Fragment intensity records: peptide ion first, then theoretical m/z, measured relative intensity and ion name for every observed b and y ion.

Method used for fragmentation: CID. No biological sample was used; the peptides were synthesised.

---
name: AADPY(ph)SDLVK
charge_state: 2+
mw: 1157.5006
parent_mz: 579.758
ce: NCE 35
data:
  258.11: 0.06  # b(3)
  451.21: 1.00  # y(7) 2+
  474.29: 0.01  # y(4)
  508.72: 0.74  # y(8) 2+
  544.24: 0.03  # y(9) 2+
  561.32: 0.04  # y(5)
  804.35: 0.01  # y(6)
  901.41: 0.22  # y(7)
  1012.40: 0.02  # b(9)
  1016.43: 0.06  # y(8)

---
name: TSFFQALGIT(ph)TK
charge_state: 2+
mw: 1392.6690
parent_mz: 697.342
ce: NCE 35
data:
  248.16: 0.04  # y(2)
  336.16: 0.07  # b(3)
  429.17: 0.56  # y(3)
  456.23: 0.03  # y(8) 2+
  483.22: 0.09  # b(4)
  529.77: 0.04  # y(9) 2+
  542.26: 0.08  # y(4)
  599.28: 1.00  # y(5)
  603.30: 0.40  # y(10) 2+
  611.28: 0.14  # b(5)
  682.32: 0.16  # b(6)
  712.36: 0.31  # y(6)
  783.40: 0.57  # y(7)
  795.40: 0.26  # b(7)
  852.43: 0.10  # b(8)
  911.46: 0.06  # y(8)
  965.51: 0.47  # b(9)
  1058.53: 0.29  # y(9)
  1146.52: 0.01  # b(10)
  1205.60: 0.10  # y(10)
  1247.57: 0.02  # b(11)

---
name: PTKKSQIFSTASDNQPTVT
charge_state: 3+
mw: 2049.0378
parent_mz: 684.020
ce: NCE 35
data:
  392.24: 0.02  # b(7) 2+
  417.23: 0.10  # y(4)
  465.77: 0.03  # b(8) 2+
  509.29: 0.04  # b(9) 2+
  545.29: 0.06  # y(5)
  559.81: 0.05  # b(10) 2+
  595.33: 0.10  # b(11) 2+
  638.85: 1.00  # b(12) 2+
  670.39: 0.02  # b(6)
  696.36: 0.06  # b(13) 2+
  753.38: 0.05  # b(14) 2+
  774.36: 0.01  # y(7)
  783.47: 0.05  # b(7)
  817.41: 0.82  # b(15) 2+
  861.39: 0.01  # y(8)
  862.43: 0.01  # y(16) 2+
  865.94: 0.02  # b(16) 2+
  916.46: 0.36  # b(17) 2+
  930.54: 0.03  # b(8)
  932.43: 0.02  # y(9)
  966.00: 0.50  # b(18) 2+
  1017.57: 0.01  # b(9)

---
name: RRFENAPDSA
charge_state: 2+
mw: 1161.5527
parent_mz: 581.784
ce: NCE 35
data:
  352.19: 0.01  # b(5) 2+
  387.70: 0.02  # b(6) 2+
  389.17: 0.05  # y(4)
  436.23: 0.01  # b(7) 2+
  460.28: 0.02  # b(3)
  493.74: 1.00  # b(8) 2+
  537.26: 0.03  # b(9) 2+

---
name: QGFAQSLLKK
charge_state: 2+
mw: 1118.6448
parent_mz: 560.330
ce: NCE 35
data:
  186.09: 0.29  # b(2)
  275.21: 0.19  # y(2)
  333.16: 0.15  # b(3)
  388.29: 0.18  # y(3)
  394.26: 0.05  # y(7) 2+
  404.19: 0.04  # b(4)
  467.79: 0.16  # y(8) 2+
  487.28: 0.30  # b(9) 2+
  496.30: 0.14  # y(9) 2+
  501.38: 0.07  # y(4)
  532.25: 0.23  # b(5)
  588.41: 0.25  # y(5)
  716.47: 0.29  # y(6)
  732.37: 0.05  # b(7)
  787.50: 0.37  # y(7)
  845.45: 0.12  # b(8)
  934.57: 1.00  # y(8)
  973.55: 0.18  # b(9)
  991.59: 0.57  # y(9)